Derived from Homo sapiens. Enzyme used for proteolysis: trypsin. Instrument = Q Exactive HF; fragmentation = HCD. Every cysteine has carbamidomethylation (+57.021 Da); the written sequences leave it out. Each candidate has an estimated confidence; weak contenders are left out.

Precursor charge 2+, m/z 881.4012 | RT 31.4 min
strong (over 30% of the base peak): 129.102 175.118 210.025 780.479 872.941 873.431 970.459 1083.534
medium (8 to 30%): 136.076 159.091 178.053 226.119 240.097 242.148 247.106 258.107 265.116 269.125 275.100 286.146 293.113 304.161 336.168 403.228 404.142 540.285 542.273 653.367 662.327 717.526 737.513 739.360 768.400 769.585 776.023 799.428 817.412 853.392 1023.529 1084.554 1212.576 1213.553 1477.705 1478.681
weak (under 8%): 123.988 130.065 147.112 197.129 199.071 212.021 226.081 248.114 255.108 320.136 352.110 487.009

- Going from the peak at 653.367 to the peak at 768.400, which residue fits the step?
  Observed difference: 115.033. Matching residue: aspartate (D). Residue mass: 115.027.

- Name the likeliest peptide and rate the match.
  EYEQELSDDLHVER [99%]

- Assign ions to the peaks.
  y1 at 175.118, y2 at 304.161, y3 at 403.228, y4 at 540.285, y5 at 653.367, y6 at 768.400, y8 at 970.459, y9 at 1083.534, y9++ at 542.273, y10 at 1212.576, b2 at 293.113, y2-H2O at 286.146, b2-H2O at 275.100, b3-H2O at 404.142, a2 at 265.116, imm(Y) at 136.076